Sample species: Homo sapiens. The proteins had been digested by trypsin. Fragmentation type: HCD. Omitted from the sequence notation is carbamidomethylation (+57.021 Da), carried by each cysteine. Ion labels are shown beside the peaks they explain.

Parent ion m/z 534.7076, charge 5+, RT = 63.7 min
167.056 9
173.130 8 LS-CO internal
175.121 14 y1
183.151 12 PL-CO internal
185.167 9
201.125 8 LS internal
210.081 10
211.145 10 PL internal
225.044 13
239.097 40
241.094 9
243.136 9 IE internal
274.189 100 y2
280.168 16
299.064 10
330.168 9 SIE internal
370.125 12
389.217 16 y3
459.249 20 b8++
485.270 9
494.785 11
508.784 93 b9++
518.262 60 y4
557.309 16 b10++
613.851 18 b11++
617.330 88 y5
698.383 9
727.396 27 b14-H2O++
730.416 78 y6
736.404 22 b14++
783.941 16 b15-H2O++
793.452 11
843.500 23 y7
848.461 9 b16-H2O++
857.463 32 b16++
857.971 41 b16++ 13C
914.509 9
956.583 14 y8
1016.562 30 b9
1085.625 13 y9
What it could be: {"TKQPHDPLVPLSASIELILVEDVR": 0.99}
Modified residues: none
Chemical formula: C120H201N31O37
Theoretical neutral mass: 2668.4800 Da
Mass error: +8.1 ppm
From protein: Nuclear pore membrane glycoprotein 210 (NUP210, Q8TEM1)
Taxon: Homo sapiens
Residues the ladder does not order: T1-L8, S12-S14